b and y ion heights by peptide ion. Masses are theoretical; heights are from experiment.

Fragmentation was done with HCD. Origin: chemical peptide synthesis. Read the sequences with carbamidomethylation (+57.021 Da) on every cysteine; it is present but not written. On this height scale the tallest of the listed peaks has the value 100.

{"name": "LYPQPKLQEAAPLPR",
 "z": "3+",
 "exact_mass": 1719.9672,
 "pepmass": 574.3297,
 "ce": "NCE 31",
 "peaks": [[610.36,100,"y11++"],[722.92,40,"y13++"],[1219.72,19,"y11"],[553.35,12,"y5"],[624.38,11,"y6"],[994.57,11,"y9"],[277.15,9,"b2"],[753.43,8,"y7"],[881.48,8,"y8"],[241.66,8,"y4++"],[272.17,4,"y2"],[561.84,4,"y10++"],[674.39,3,"y12++"],[385.26,2,"y3"],[175.12,1,"y1"],[1122.66,1,"y10"],[804.45,1,"y14++"],[441.25,1,"y8++"],[497.79,1,"y9++"],[502.27,1,"b4"]]}

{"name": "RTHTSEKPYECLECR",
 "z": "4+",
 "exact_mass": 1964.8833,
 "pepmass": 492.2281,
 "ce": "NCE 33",
 "peaks": [[464.19,100,"y3"],[577.28,67,"y4"],[335.15,60,"y2"],[737.31,59,"y5"],[395.21,58,"b3"],[1126.47,31,"y8"],[198.11,22,"b3++"],[866.35,19,"y6"],[712.34,17,"b6"],[248.63,17,"b4++"],[695.31,13,"b11++"],[175.12,13,"y1"],[615.30,13,"b10++"],[563.74,11,"y8++"],[410.54,11,"b10+++"],[735.82,10,"y11++"],[258.16,10,"b2"],[627.78,9,"y9++"],[463.88,8,"b11+++"],[840.43,7,"b7"],[356.67,7,"b6++"],[420.72,7,"b7++"],[1029.41,6,"y7"],[369.16,6,"y5++"],[550.78,5,"b9++"],[583.29,5,"b5"],[469.25,5,"b8++"],[496.26,4,"b4"],[786.35,4,"y12++"],[289.14,4,"y4++"],[292.15,2,"b5++"],[367.52,2,"b9+++"],[692.31,2,"y10++"],[313.17,2,"b8+++"],[751.86,1,"b12++"],[570.25,1,"y13+++"],[1254.56,1,"y9"],[168.08,1,"y2++"],[501.57,1,"b12+++"]]}

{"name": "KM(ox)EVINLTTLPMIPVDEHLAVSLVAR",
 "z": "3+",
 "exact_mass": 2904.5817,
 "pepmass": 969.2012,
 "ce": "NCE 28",
 "peaks": [[703.39,100,"y13++"],[1405.78,99,"y13"],[873.98,48,"y16++"],[1159.64,39,"b10"],[715.45,29,"y7"],[1094.63,18,"y10"],[1746.96,16,"y16"],[1500.82,15,"b13"],[1031.57,12,"y19++"],[930.52,12,"y17++"],[1046.56,11,"b9"],[545.34,11,"y5"],[628.85,11,"b11++"],[617.33,10,"b5"],[1387.73,10,"b12"],[605.33,10,"y11++"],[759.94,10,"y14++"],[175.12,10,"y1"],[828.53,9,"y8"],[965.59,9,"y9"],[1209.66,8,"y11"],[644.41,8,"y6"],[731.38,8,"b6"],[694.37,7,"b12++"],[504.25,7,"b4"],[844.46,6,"b7"],[981.05,6,"y18++"],[276.14,6,"b2"],[483.30,5,"y9++"],[580.32,5,"b10++"]]}

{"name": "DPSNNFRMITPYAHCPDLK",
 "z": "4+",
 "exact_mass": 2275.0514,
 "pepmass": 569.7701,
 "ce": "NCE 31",
 "peaks": [[260.20,100,"y2"],[147.11,38,"y1"],[550.76,36,"y9++"],[688.66,32,"y17+++"],[902.90,25,"b15++"],[213.09,23,"b2"],[632.31,20,"y5"],[472.28,19,"y4"],[769.37,18,"y6"],[634.62,13,"b16+++"],[840.40,13,"y7"],[601.29,13,"y10++"],[385.19,13,"y6++"],[1100.52,12,"y9"],[754.35,6,"b13++"],[588.78,6,"b10++"],[1003.47,5,"y8"],[659.65,5,"y16+++"],[416.19,5,"b7++"],[300.12,5,"b3"],[951.42,3,"b16++"],[583.63,3,"y14+++"],[420.71,2,"y7++"],[375.22,2,"y3"],[481.71,2,"b8++"],[538.25,2,"b9++"],[534.60,2,"y13+++"]]}

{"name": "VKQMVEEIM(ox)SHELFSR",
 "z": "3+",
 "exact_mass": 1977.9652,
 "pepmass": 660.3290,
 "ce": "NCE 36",
 "peaks": [[875.44,100,"y7"],[651.35,71,"y5"],[522.30,60,"y4"],[356.23,59,"b3"],[228.17,51,"b2"],[788.40,51,"y6"],[1022.47,43,"y8"],[175.12,40,"y1"],[262.15,31,"y2"],[394.71,30,"y6++"],[511.74,29,"y8++"],[697.32,28,"y11++"],[632.80,15,"y10++"],[409.22,15,"y3"],[844.42,12,"b7"],[1264.60,12,"y10"],[568.28,12,"y9++"],[438.22,10,"y7++"],[487.27,9,"b4"]]}

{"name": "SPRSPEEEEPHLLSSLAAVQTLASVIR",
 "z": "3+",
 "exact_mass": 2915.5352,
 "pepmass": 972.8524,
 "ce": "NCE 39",
 "peaks": [[638.28,100,"b11++"],[1041.45,95,"b9"],[175.12,70,"y1"],[1128.67,48,"y11"],[1415.82,34,"y14"],[1057.64,34,"y10"],[912.41,30,"b8"],[694.83,27,"b12++"],[1528.91,26,"y15"],[751.37,22,"b13++"],[1328.79,22,"y13"],[887.53,20,"y8"],[986.60,18,"y9"],[783.36,15,"b7"],[185.09,14,"b2"],[1241.76,12,"y12"],[1138.50,11,"b10"],[521.23,11,"b9++"],[759.47,11,"y7"],[569.75,10,"b10++"],[545.34,10,"y5"],[288.20,9,"y2"],[474.30,8,"y4"],[658.42,8,"y6"],[621.38,7,"y12++"],[456.71,7,"b8++"]]}

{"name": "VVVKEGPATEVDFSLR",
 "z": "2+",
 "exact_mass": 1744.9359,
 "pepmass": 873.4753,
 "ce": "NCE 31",
 "peaks": [[199.14,100,"b2"],[1191.60,84,"y11"],[1320.64,62,"y12"],[724.87,61,"y13++"],[522.30,48,"y4"],[1134.58,43,"y10"],[555.35,41,"b5"],[774.41,39,"y14++"],[298.21,22,"b3"],[612.37,21,"b6"],[865.44,19,"y7"],[175.12,16,"y1"],[1448.74,15,"y13"],[966.49,12,"y8"],[736.40,11,"y6"],[426.31,9,"b4"],[637.33,8,"y5"],[375.24,6,"y3"],[1547.81,5,"y14"],[823.94,5,"y15++"],[1037.53,4,"y9"],[1224.65,3,"b12"],[288.20,3,"y2"],[567.79,2,"y10++"],[596.30,2,"y11++"],[1010.55,1,"b10"],[780.46,1,"b8"],[1109.62,1,"b11"],[660.83,1,"y12++"]]}

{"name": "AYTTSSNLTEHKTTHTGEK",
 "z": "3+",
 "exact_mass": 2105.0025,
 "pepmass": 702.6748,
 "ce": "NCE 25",
 "peaks": [[936.46,100,"y17++"],[885.93,55,"y16++"],[835.41,39,"y15++"],[235.11,18,"b2"],[791.89,11,"y14++"],[336.16,6,"b3"],[748.38,5,"y13++"],[1017.99,5,"y18++"],[1038.53,4,"y9"],[634.82,3,"y11++"]]}

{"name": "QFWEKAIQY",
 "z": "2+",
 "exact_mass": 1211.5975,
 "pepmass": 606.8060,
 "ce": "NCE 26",
 "peaks": [[182.08,100,"y1"],[937.48,81,"y7"],[310.14,70,"y2"],[276.13,48,"b2"],[751.40,42,"y6"],[903.47,36,"b7"],[622.36,32,"y5"],[516.27,29,"b8++"],[790.39,17,"b6"],[462.21,12,"b3"],[469.24,10,"y7++"],[1031.53,10,"b8"],[591.26,10,"b4"],[452.24,10,"b7++"],[423.22,8,"y3"],[1084.55,7,"y8"],[494.26,6,"y4"],[719.35,4,"b5"],[542.78,2,"y8++"],[395.70,1,"b6++"]]}